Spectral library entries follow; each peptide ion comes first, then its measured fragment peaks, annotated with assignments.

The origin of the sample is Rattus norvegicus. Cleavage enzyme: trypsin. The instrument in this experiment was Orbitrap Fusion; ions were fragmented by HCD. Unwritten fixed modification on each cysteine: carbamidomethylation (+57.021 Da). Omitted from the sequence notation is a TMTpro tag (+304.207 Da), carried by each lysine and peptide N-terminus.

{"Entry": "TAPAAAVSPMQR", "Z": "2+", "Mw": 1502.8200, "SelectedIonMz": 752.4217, "mz_array": [173.499, 175.119, 230.170, 232.177, 233.180, 240.134, 286.151, 305.214, 311.171, 357.160, 362.236, 374.236, 376.252, 394.235, 406.262, 419.257, 437.250, 449.304, 451.320, 465.245, 477.299, 487.320, 490.331, 491.334, 492.336, 514.244, 518.325, 519.329, 520.331, 523.320, 531.270, 534.347, 550.334, 551.796, 567.333, 578.329, 601.276, 605.421, 618.302, 631.409, 632.413, 633.415, 645.388, 649.402, 677.397, 690.473, 716.427, 734.462, 735.446, 787.463, 788.409, 859.446, 886.531, 973.564, 1027.535, 1098.572, 1199.619, 1274.664, 1325.671, 1331.687, 1342.691, 1343.690, 1346.701, 1348.709], "intensity_array": [207, 288, 298, 97, 263, 89, 103, 305, 127, 72, 99, 73, 92, 72, 538, 342, 195, 74, 67, 999, 330, 75, 108, 114, 142, 181, 276, 342, 393, 104, 170, 65, 279, 145, 111, 758, 103, 79, 135, 150, 198, 698, 120, 73, 542, 71, 135, 67, 157, 214, 83, 84, 107, 125, 554, 240, 89, 131, 64, 130, 227, 453, 471, 782], "ion": ["", "y1", "", "", "", "APA internal", "y2-NH3", "whole tag", "APAA internal", "PMQ internal", "", "", "", "", "b1", "", "", "a2", "", "", "b2", "", "", "", "", "y4-NH3", "", "", "", "", "y4", "", "", "", "", "", "y5-NH3", "", "y5", "", "", "", "b4", "", "", "", "b5", "", "", "b6", "y7", "y8", "b7", "b8", "y10", "y11", "", "", "", "", "", "", "", ""]}
Confidence: 90%

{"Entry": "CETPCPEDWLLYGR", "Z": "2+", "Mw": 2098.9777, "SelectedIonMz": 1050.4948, "mz_array": [120.081, 136.076, 159.092, 173.499, 175.119, 179.170, 215.113, 230.170, 232.140, 232.177, 233.180, 258.090, 300.170, 305.214, 323.225, 342.129, 362.236, 374.236, 376.287, 388.288, 396.206, 418.299, 437.249, 451.320, 465.245, 475.320, 484.186, 508.287, 522.357, 560.285, 566.292, 594.287, 598.388, 599.213, 604.361, 605.393, 641.291, 667.339, 695.335, 699.351, 718.405, 764.374, 807.450, 826.499, 880.469, 904.474, 923.477, 952.419, 972.536, 973.036, 1044.522, 1148.577, 1149.579, 1151.576, 1275.583, 1293.540, 1405.658, 1406.658, 1503.697, 1939.847, 1941.840, 1942.856, 1946.862, 1960.470], "intensity_array": [108, 64, 146, 999, 162, 131, 70, 456, 110, 83, 270, 142, 79, 540, 89, 188, 287, 65, 73, 128, 65, 152, 89, 668, 319, 130, 86, 91, 64, 76, 175, 295, 411, 132, 176, 89, 80, 77, 322, 68, 136, 161, 791, 67, 90, 67, 93, 250, 118, 247, 80, 84, 92, 67, 86, 79, 161, 363, 74, 201, 112, 147, 68, 69], "ion": ["", "immonium Y", "immonium W", "", "y1", "", "y2-NH3", "", "y2", "", "", "", "", "whole tag", "", "PED internal", "", "", "", "", "", "", "a1", "", "b1", "", "PCPE internal", "y4", "", "", "a2", "b2", "", "PCPED internal", "", "", "PEDWL internal", "a3", "b3", "", "", "", "y6", "", "", "y7-H2O", "", "b5", "", "", "", "y9", "y9 iso1", "", "", "b8", "y11", "", "", "", "", "", "", ""]}
Confidence: 99%

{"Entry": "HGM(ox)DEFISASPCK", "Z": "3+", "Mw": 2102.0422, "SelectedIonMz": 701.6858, "mz_array": [120.081, 157.097, 159.076, 173.498, 175.119, 185.092, 201.123, 230.096, 230.170, 233.165, 233.180, 245.077, 250.151, 277.672, 287.680, 305.214, 306.179, 323.669, 349.183, 350.200, 354.705, 365.210, 381.182, 388.288, 389.216, 398.221, 399.707, 406.261, 413.704, 414.278, 431.706, 437.200, 442.273, 445.703, 451.320, 464.235, 473.241, 487.238, 496.235, 499.295, 505.240, 505.741, 510.232, 519.237, 562.284, 578.792, 610.290, 610.791, 611.350, 649.409, 670.903, 671.404, 697.358, 708.403, 761.357, 795.435, 826.401, 866.472, 890.399, 953.503, 973.468, 974.471, 1037.468, 1038.469], "intensity_array": [137, 38, 41, 80, 49, 34, 40, 38, 146, 37, 94, 45, 124, 40, 82, 203, 62, 144, 345, 47, 303, 157, 571, 88, 41, 38, 82, 42, 270, 87, 340, 39, 253, 999, 507, 35, 73, 105, 73, 86, 215, 260, 52, 366, 49, 34, 82, 102, 369, 46, 50, 84, 62, 584, 54, 172, 85, 38, 98, 77, 47, 55, 62, 71], "ion": ["immonium F", "SP-CO internal", "SA internal", "", "", "SP internal", "IS internal", "", "", "", "", "DE internal", "b2++", "", "", "whole tag", "y2++", "b3++", "", "", "y3++", "", "b4++", "", "y4-H2O++", "y4++", "", "", "", "a1", "", "", "b1", "b5++", "y1", "", "", "", "", "b2", "", "", "b6-H2O++", "b6++", "", "", "b8-H2O++", "b8-H2O++ iso1", "y2", "", "", "", "b4-CH4SO", "y3", "b4", "y4", "b5-CH4SO", "y5", "b5", "y6", "b6-CH4SO", "b6-CH4SO iso1", "b6", "b6 iso1"]}
Confidence: 99%